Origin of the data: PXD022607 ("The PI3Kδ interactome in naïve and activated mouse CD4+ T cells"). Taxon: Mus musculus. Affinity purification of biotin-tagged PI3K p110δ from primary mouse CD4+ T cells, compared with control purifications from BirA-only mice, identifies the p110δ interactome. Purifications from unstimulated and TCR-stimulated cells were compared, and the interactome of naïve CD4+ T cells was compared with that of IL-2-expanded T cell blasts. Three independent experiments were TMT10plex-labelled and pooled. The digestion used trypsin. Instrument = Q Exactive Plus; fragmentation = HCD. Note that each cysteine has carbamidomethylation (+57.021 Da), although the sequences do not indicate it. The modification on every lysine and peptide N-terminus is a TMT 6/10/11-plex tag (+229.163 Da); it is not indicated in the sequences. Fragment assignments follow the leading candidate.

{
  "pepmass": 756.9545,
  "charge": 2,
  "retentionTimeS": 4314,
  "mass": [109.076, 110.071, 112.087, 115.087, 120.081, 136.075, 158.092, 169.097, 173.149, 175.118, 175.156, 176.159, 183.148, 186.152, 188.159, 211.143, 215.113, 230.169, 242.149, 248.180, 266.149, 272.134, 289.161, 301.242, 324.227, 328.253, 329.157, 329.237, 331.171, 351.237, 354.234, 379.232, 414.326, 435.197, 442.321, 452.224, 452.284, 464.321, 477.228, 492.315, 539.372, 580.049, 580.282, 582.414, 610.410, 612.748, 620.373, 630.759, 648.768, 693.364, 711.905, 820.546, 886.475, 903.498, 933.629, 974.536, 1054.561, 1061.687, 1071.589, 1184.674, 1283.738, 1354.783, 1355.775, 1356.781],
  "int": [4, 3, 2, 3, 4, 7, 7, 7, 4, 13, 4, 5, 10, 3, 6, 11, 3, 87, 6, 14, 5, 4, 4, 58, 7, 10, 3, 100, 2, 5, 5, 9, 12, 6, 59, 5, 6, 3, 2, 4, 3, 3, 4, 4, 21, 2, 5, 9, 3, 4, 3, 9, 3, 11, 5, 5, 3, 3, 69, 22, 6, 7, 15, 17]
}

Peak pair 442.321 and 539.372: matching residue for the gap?
With a residue mass of 97.053, proline (P) matches the gap of 97.051.

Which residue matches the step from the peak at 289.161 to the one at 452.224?
Here the gap is 163.063, a match for tyrosine (Y) with its residue mass of 163.063.

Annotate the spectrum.
Imm-R-NH3 112.087; Imm-Y 136.075; y1-NH3 158.092; internal PA 169.097; y1 175.118; internal LP-CO 183.148; internal LP 211.143; y2-NH3 215.113; intact tag 230.169; internal LQ 242.149; internal PAP 266.149; y3-NH3 272.134; y3 289.161; a1 301.242; internal PIL 324.227; b1 329.237; internal LPAP 379.232; a2 414.326; y4-NH3 435.197; b2 442.321; y4 452.224; internal PILQ 452.284; internal PAPIL 492.315; b3 539.372; y5 580.282; a4 582.414; b4 610.410; internal PAPILQ 620.373; y6 693.364; b6 820.546; y8-NH3 886.475; y8 903.498; b7 933.629; y9 974.536; y10-NH3 1054.561; b8 1061.687; y10 1071.589; y11 1184.674

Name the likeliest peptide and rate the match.
VLPAPILQYGGR - almost certain